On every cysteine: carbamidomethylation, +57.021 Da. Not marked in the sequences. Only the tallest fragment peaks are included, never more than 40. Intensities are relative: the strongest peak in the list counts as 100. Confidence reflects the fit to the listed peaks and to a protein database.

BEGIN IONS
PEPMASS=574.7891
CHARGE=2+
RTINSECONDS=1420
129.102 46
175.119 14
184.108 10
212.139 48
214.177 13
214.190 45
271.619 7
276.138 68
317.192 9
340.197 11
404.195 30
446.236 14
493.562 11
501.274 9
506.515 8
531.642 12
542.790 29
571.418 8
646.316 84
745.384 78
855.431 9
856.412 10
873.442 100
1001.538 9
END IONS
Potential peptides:
- M[Oxidation]KQVAEEAAR - confident, 99%
Mods: oxidation on M1; Calculated mass: 1147.5656 Da; Backbone bonds with an ion: 7 of 9; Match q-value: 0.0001; Organism: Mus musculus; Precursor neutral mass: 1147.564 Da; Residues whose order the peaks leave open: A5-E6
Annotation: y1 at 175.12 | b2-CH4SO at 212.14 | b2 at 276.14 | y3 at 317.19 | b3-CH4SO at 340.20 | b3 at 404.20 | y4 at 446.24 | y9 2+ at 501.27 | prec-CH4SO 2+ at 542.79 | y6 at 646.32 | y7 at 745.38 | y8-H2O at 855.43 | y8-NH3 at 856.41 | y8 at 873.44 | y9 at 1001.54

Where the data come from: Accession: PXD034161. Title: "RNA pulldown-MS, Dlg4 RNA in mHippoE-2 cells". The biological source of the sample is Mus musculus. Digested with trypsin. Measured on Q Exactive HF.